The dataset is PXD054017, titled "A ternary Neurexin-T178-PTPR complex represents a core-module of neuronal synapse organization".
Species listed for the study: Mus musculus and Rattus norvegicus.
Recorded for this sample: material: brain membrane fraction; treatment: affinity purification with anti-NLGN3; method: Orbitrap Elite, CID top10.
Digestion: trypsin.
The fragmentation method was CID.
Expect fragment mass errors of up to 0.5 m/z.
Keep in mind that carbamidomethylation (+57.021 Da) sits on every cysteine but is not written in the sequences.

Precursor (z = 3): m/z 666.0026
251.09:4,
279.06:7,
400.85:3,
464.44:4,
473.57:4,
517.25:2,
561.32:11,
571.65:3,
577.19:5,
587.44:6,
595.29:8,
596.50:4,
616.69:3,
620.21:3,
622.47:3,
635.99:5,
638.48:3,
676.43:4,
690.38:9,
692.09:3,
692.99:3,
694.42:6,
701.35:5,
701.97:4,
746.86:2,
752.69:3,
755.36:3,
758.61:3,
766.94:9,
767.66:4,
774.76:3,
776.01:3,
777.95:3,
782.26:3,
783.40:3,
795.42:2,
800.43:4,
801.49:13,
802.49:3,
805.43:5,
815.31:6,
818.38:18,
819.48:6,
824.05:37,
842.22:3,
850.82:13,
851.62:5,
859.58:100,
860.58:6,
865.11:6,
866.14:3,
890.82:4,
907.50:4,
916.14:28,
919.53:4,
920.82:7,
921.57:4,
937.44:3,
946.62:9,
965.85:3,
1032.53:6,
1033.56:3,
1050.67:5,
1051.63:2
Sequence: [+27.9949]-HIANMVENLKQEAQNTK (good)
Chemical formula: C83H138N26O29S
Theoretical neutral mass: 1994.9844 Da
Error: +0.8 ppm
Explained intensity: 66%
Cleavages seen: 12 of 16
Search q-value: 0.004
Measured neutral mass: 1994.986 Da
Order not shown by the fragments: A13-K17
Ion assignments: 561.32 -> y5; 690.38 -> y6; 818.38 -> y7; 946.62 -> y8; 587.44 -> y10++; 766.94 -> y13++; 824.05 -> y14++; 859.58 -> y15++; 916.14 -> y16++; 279.06 -> b2; 595.29 -> b5; 694.42 -> b6; 937.44 -> b8; 1050.67 -> b9; 800.43 -> y7-H2O; 801.49 -> y7-NH3; 805.43 -> b7-H2O; 850.82 -> y15-H2O++ or y15-NH3++; 802.49 -> y7-NH3 13C; 819.48 -> y7 13C; 1051.63 -> b9 13C